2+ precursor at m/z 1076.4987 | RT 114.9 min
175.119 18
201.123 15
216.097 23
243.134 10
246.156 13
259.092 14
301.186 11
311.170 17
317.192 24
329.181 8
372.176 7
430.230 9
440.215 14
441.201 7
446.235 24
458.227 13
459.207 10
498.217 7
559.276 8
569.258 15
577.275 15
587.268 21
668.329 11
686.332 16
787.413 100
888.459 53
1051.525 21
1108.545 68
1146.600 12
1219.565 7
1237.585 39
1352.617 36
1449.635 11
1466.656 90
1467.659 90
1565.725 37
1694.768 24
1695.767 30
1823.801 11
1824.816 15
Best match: GASLEEVNDEGYTPLMEAAR
Posterior probability: 99%
Mods: none | Mass error: +1.8 ppm | Matched intensity: 97% | Bonds covered: 16 of 19 | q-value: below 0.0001 | Observed mass: 2150.983 Da | Order not fixed by the main ion series: G1-S3, P14-L15
Peaks accounted for: y1 175.119, y2 246.156, y3 317.192, y4 446.235, y5 577.275, y7 787.413, y8 888.459, y9 1051.525, y10 1108.545, y11 1237.585, y12 1352.617, y13 1466.656, y14 1565.725, y15 1694.768, y16 1823.801, b3 216.097, b4 329.181, b5 458.227, b6 587.268, b7 686.332, y11-H2O 1219.565, y13-NH3 1449.635, b4-H2O 311.170, b5-H2O 440.215, b6-H2O 569.258, b7-H2O 668.329, a4 301.186, a5 430.230, a6 559.276, internal SL 201.123, internal LE 243.134, internal EE 259.092, internal LEE 372.176, internal SLEE 459.207, y13 isotope 1467.659, y15 isotope 1695.767, y16 isotope 1824.816

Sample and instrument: Species in the dataset: Homo sapiens and Mus musculus. enzyme=trypsin. MS/MS acquired on Q Exactive.